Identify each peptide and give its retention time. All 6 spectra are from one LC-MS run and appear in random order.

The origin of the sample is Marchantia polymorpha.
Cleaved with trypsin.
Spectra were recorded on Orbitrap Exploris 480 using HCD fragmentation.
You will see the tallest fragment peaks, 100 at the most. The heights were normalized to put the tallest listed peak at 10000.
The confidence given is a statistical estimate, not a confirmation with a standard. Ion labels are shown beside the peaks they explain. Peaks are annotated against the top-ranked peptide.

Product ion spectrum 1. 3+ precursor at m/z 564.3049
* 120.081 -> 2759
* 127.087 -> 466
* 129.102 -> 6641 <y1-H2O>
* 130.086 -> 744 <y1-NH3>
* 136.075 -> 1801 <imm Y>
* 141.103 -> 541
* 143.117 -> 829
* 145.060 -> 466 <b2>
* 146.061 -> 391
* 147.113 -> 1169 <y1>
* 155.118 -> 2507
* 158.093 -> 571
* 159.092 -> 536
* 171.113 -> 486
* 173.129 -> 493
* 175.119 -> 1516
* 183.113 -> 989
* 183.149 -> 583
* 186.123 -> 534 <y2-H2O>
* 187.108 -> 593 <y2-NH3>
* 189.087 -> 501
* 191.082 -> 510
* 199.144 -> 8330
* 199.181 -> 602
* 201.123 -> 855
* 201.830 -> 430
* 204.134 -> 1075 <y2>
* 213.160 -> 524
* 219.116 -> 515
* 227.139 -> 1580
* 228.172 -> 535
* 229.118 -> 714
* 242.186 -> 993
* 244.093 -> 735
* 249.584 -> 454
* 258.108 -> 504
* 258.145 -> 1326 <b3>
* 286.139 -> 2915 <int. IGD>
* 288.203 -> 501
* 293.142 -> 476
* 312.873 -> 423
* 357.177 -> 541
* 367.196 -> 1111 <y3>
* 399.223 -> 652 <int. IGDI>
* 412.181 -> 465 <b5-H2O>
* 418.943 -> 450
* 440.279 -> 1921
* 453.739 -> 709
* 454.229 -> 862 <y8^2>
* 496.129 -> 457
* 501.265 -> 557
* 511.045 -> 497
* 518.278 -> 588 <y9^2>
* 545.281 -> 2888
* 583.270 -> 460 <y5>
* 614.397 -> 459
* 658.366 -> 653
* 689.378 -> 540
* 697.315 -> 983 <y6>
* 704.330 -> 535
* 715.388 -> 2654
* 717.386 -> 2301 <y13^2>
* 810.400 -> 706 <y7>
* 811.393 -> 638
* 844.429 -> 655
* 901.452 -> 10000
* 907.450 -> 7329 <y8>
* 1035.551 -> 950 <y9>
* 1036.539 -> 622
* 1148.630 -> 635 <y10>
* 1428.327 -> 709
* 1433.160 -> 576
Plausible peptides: {"SGIGDILKPLNSEYGK": "99%"}
RT (min): 89.2

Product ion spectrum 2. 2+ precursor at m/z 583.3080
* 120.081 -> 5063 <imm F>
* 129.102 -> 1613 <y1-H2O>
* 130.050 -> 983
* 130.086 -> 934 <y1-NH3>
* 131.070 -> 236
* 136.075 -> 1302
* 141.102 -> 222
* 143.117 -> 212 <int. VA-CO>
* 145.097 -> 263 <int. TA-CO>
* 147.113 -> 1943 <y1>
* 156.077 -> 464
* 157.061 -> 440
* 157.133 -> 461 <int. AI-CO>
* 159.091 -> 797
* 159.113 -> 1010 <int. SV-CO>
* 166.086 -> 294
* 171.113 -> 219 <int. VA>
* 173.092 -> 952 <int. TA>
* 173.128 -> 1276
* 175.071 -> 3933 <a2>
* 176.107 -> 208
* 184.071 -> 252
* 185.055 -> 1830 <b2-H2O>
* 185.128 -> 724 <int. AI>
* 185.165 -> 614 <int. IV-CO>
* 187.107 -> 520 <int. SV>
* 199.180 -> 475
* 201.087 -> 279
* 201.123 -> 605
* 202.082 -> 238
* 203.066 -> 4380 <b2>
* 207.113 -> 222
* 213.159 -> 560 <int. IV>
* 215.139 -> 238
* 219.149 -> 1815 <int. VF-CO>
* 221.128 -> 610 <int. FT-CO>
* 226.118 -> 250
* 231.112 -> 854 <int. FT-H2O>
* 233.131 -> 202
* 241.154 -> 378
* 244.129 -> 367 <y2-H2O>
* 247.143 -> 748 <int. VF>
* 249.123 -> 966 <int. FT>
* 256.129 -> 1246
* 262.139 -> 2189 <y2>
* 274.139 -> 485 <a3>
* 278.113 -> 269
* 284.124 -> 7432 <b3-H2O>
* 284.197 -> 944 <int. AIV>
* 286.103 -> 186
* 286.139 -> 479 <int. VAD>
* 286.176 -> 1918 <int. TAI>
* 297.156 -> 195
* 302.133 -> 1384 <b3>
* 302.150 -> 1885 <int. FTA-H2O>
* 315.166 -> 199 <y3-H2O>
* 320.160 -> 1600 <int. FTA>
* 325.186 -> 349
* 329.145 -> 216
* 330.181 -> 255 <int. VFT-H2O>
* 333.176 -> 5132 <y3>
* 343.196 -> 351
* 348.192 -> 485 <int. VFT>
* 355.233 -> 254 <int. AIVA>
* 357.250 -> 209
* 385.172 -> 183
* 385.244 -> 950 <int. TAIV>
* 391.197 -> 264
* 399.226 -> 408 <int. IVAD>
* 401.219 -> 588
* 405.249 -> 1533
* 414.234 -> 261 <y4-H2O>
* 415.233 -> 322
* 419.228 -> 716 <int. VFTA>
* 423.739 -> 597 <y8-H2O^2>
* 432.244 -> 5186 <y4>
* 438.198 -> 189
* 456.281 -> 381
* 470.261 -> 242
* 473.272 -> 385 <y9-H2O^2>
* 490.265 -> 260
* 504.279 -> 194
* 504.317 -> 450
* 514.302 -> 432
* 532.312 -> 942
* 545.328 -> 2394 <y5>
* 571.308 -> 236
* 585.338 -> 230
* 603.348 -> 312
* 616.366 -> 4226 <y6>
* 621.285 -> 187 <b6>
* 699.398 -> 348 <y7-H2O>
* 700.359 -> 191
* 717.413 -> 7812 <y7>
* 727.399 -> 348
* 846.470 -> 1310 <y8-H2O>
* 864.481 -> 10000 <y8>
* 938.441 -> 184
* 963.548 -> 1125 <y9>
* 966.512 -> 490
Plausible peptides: {"DSVFTAIVADK": "99%"}
RT (min): 89.6

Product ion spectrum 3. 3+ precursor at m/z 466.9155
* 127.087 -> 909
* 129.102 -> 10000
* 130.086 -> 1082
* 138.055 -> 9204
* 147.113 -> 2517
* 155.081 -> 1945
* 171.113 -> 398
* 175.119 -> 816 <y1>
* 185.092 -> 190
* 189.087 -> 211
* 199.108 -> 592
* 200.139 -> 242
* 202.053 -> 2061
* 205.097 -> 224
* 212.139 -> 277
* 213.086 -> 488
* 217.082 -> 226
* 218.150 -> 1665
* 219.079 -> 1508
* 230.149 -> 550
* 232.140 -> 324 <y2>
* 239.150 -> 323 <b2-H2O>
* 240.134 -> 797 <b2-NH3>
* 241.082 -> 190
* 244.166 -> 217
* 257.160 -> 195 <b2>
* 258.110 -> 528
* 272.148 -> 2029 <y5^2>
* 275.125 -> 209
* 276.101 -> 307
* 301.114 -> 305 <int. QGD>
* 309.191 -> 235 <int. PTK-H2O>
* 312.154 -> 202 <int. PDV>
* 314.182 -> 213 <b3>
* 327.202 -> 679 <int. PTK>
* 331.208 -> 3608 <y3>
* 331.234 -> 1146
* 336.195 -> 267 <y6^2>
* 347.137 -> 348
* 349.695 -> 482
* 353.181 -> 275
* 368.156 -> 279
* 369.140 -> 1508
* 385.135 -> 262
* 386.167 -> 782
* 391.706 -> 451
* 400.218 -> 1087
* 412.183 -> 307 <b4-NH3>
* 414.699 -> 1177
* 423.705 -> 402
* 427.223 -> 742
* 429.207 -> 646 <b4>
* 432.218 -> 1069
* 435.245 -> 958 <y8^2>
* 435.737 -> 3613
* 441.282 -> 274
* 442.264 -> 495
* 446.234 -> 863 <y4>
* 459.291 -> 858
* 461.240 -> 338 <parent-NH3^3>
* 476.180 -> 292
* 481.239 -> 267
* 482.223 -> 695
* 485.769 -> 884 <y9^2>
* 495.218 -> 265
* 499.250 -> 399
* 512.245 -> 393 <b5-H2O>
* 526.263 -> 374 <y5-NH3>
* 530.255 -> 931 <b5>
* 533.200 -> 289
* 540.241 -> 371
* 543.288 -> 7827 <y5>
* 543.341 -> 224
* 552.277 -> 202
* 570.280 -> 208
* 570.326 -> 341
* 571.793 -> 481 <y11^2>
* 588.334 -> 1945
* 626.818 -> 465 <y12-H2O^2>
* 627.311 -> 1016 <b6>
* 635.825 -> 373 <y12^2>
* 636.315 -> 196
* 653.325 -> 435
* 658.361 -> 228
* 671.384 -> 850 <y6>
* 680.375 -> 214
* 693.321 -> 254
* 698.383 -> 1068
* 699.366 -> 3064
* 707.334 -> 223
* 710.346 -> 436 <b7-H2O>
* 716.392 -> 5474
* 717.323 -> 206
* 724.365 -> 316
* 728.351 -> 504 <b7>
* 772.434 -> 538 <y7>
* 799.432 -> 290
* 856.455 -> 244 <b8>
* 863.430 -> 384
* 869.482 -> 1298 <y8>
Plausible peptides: {"KQGDTPTKPDVGR": "99%"}
Looks chimeric with: AM(+15.99)QEQLAK, charge 2, m/z 467.74; its peaks: y1 147.113, y2 218.150, b2 219.079, y3 331.234, b3 347.137, y4 459.291, b4 476.180, y5 588.334, y6 716.392, b6 717.323, y7 863.430
RT (min): 18.1

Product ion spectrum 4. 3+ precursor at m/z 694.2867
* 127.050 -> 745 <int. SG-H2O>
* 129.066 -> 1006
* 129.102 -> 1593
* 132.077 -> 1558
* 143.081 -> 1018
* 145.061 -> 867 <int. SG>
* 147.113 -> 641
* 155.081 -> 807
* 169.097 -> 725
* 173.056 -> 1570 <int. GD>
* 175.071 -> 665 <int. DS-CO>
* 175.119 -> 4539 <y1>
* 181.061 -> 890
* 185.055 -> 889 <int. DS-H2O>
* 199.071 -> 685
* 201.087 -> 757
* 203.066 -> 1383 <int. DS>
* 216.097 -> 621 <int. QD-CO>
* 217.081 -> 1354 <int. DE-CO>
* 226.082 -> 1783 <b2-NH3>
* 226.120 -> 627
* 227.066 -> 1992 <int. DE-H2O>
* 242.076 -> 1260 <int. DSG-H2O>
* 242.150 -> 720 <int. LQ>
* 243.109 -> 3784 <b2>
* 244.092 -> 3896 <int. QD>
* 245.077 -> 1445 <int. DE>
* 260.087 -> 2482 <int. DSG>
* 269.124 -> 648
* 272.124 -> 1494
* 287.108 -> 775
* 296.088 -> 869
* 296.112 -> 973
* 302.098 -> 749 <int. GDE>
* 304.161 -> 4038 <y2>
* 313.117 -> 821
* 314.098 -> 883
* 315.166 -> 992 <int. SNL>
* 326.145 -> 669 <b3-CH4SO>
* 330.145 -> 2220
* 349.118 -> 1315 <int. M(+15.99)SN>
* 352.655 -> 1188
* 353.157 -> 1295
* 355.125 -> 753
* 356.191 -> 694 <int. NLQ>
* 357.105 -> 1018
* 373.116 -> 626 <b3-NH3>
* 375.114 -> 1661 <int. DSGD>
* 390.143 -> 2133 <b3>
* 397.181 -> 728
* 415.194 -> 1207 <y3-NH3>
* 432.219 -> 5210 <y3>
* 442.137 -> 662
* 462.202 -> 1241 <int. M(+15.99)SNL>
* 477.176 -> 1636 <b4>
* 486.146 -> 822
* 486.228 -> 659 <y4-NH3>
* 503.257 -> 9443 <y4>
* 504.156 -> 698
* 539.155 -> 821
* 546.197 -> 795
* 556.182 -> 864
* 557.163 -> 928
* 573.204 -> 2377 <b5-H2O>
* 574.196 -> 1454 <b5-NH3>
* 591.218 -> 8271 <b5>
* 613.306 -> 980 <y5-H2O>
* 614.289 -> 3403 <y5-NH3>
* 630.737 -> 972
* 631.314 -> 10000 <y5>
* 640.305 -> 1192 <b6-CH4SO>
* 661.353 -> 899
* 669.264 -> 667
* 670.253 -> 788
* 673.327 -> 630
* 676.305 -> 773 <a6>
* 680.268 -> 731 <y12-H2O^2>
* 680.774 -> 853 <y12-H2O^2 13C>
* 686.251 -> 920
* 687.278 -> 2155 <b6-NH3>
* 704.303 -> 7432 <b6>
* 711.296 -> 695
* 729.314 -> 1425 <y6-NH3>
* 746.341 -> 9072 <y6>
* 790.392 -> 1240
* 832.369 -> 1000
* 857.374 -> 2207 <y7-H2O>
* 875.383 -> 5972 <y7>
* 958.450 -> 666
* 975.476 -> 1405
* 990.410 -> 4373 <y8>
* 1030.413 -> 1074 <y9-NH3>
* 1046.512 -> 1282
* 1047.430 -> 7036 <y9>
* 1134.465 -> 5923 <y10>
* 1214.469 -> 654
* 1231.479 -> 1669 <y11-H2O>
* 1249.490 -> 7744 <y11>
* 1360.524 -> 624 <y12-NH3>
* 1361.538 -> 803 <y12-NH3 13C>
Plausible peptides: {"NQM(+15.99)SNLQDSGDEDQAQER": "99%"}
RT (min): 33.3

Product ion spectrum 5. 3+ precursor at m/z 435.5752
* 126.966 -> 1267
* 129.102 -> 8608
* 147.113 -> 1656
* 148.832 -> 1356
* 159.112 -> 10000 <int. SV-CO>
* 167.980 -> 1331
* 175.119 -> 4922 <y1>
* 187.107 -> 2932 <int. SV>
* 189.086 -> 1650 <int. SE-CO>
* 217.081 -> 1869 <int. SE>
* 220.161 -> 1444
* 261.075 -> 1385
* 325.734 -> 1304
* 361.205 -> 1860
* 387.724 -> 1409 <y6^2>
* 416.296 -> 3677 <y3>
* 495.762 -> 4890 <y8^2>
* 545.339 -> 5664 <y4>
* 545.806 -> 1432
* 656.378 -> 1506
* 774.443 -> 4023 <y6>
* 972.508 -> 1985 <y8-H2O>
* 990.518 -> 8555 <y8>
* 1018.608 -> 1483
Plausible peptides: {"KSVSETQELKR": "99%"}
RT (min): 16.5

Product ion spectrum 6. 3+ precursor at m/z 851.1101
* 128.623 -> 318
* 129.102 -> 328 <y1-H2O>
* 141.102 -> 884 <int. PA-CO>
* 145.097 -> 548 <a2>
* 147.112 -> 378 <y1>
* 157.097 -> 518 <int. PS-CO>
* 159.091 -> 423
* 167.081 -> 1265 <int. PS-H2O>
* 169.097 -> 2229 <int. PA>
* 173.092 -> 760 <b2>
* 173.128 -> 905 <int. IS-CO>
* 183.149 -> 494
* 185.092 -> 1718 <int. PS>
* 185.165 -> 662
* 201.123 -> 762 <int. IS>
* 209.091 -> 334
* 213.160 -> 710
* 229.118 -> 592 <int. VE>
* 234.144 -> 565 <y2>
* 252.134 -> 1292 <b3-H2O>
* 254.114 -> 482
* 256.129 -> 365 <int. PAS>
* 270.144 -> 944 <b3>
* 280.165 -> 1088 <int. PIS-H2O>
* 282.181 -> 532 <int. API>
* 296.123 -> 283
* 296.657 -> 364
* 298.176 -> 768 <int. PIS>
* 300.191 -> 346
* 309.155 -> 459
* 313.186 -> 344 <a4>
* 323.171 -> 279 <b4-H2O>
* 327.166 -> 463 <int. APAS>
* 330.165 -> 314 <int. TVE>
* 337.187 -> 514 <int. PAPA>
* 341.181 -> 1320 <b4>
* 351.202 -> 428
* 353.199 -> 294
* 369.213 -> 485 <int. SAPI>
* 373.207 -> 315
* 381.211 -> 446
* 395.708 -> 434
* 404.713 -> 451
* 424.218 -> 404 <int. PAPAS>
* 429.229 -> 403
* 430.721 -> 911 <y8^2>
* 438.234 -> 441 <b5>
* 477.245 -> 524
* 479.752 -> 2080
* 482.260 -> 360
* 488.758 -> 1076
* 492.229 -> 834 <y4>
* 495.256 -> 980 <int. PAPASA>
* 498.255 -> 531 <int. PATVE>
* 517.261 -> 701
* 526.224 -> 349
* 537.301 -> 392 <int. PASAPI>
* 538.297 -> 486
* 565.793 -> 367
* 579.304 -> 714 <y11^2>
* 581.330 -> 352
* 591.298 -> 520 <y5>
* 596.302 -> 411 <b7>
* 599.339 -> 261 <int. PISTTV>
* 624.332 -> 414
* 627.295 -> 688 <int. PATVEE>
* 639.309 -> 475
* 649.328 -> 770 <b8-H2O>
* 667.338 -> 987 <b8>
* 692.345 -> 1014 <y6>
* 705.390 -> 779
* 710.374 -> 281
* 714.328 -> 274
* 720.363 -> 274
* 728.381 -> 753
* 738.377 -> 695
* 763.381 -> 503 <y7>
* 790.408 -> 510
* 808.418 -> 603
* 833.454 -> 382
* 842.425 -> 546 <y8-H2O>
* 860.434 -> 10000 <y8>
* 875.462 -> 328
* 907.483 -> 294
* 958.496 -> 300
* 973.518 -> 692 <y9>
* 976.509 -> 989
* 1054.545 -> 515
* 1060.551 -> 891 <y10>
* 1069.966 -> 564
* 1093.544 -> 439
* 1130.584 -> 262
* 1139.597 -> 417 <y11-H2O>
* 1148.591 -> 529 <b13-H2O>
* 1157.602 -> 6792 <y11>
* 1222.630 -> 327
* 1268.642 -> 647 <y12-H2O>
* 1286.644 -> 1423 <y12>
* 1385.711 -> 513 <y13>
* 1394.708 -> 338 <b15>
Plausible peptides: {"ATPAPASAPISTTVEPSIPATVEESK": "99%"}
RT (min): 81.7